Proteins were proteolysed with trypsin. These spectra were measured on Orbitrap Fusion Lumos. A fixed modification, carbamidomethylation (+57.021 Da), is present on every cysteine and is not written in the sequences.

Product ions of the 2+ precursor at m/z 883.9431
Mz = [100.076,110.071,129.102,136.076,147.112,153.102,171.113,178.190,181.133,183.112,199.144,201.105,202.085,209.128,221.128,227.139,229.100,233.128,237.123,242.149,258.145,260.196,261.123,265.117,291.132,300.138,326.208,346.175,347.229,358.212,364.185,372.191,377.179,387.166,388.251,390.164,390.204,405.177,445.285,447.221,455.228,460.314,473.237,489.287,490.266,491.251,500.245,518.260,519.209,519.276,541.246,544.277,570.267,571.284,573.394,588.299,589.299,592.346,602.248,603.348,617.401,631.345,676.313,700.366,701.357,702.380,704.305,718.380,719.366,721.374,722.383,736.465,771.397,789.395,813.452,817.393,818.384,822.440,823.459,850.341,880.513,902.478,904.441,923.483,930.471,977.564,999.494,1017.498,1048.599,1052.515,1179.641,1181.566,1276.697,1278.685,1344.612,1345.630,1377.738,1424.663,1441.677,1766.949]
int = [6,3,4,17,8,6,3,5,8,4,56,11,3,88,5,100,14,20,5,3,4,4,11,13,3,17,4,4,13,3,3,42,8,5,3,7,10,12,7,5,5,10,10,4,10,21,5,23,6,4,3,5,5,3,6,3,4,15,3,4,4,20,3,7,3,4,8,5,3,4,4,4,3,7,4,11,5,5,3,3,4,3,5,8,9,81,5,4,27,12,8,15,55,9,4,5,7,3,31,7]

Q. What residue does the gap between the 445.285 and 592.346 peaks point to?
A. Observed difference: 147.061. Matching residue: phenylalanine (F). Residue mass: 147.068.

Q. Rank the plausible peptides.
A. (ac)-ALVPYEETTEFGLQK
Confidence: very high, 99%
Could also be: none found

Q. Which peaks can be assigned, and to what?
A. y1 at 147.112, y3 at 388.251, y4 at 445.285, y5 at 592.346, y6 at 721.374, y7 at 822.440, y8 at 923.483, y9 at 1052.515, y10 at 1181.566, y11 at 1344.612, y12 at 1441.677, b2 at 227.139, b3 at 326.208, y1-H2O at 129.102, y2-NH3 at 258.145, y9-NH3^2 at 518.260, y12-NH3 at 1424.663, b2-H2O at 209.128, a2 at 199.144, internal-PYE at 390.164, internal-EFGL at 447.221, internal-PYEE at 519.209, immonium Y at 136.076

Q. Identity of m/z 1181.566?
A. It is y10 at m/z 1181.566: the last 10 residues (EETTEFGLQK), charge 1+.

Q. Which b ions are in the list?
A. b2 and b3.

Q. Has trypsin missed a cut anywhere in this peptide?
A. It has none.

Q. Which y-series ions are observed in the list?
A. y1, y3, y4, y5, y6, y7, y8, y9, y10, y11 and y12.